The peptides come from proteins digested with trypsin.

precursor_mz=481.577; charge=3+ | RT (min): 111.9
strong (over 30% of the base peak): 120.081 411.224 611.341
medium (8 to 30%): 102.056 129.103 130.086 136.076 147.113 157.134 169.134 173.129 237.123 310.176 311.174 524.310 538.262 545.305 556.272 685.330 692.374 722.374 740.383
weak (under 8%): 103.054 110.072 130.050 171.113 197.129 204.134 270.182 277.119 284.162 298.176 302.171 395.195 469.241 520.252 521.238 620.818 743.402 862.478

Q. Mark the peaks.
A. 120.081 imm F, 411.224 y3, 611.341 y5, 147.113 y1, 310.176 y2, 129.103 y1-H2O, 102.056 imm E, 538.262 b6-H2O, 740.383 y6, 130.086 y1-NH3, 556.272 b6, 136.076 imm Y, 722.374 y6-H2O, 169.134 PV-CO internal, 311.174 PVN internal, 524.310 y4, 685.330 b7-H2O, 302.171 SIT internal, 284.162 SIT-H2O internal, 197.129 PV internal, 469.241 b5, 298.176 b3, 395.195 b4-NH3, 171.113 a2, 277.119 FE internal, 270.182 a3

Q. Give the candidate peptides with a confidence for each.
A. TPVNGSFESITYK (99%)

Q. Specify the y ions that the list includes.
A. y1, y2, y3, y4, y5 and y6.

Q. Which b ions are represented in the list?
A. b3, b5 and b6.